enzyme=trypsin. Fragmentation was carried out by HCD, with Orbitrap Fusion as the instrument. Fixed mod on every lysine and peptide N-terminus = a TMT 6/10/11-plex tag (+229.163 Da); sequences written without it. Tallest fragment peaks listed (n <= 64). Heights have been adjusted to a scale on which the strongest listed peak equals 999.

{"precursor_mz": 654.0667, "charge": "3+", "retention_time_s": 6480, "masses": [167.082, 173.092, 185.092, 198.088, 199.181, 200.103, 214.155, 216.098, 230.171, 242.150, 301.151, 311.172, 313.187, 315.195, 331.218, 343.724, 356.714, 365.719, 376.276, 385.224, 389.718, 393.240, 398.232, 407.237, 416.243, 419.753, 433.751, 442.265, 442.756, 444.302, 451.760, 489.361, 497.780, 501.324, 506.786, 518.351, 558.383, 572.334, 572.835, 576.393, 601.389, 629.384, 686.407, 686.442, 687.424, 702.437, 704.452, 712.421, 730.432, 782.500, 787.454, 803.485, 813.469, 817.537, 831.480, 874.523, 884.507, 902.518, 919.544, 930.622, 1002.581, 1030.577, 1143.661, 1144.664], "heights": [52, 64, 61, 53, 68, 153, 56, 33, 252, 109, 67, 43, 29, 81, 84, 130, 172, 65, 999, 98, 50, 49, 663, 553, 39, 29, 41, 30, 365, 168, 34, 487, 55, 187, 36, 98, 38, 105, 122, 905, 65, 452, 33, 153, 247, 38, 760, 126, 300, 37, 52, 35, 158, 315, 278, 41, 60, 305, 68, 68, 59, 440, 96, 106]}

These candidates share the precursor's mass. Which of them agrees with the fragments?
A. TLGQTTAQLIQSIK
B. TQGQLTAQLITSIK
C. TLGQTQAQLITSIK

Answer: A
Ion types: b and y; matched: 15 for A, 4 for B and 8 for C.

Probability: 0.99
Explained peaks: int. TA at 173.092; int. QS-H2O at 198.088; int. AQ at 200.103; int. QL-CO at 214.155; int. QS at 216.098; cleaved tag at 230.171; int. QL at 242.150; int. TAQ at 301.151; int. AQL at 313.187; b(1) at 331.218; y(4)-H2O²⁺ at 343.724; y(1) at 376.276; int. LIQS at 442.265; b(2) at 444.302; y(2) at 489.361; b(3) at 501.324; y(3)-H2O at 558.383; y(3) at 576.393; a(4) at 601.389; b(4) at 629.384; y(4)-H2O at 686.442; y(4)-NH3 at 687.424; a(5) at 702.437; y(4) at 704.452; b(5)-H2O at 712.421; b(5) at 730.432; a(6) at 803.485; b(6)-H2O at 813.469; y(5) at 817.537; b(6) at 831.480; a(7) at 874.523; b(7)-H2O at 884.507; b(7) at 902.518; y(6) at 930.622; a(8) at 1002.581; b(8) at 1030.577; b(9) at 1143.661; b(9) 13C at 1144.664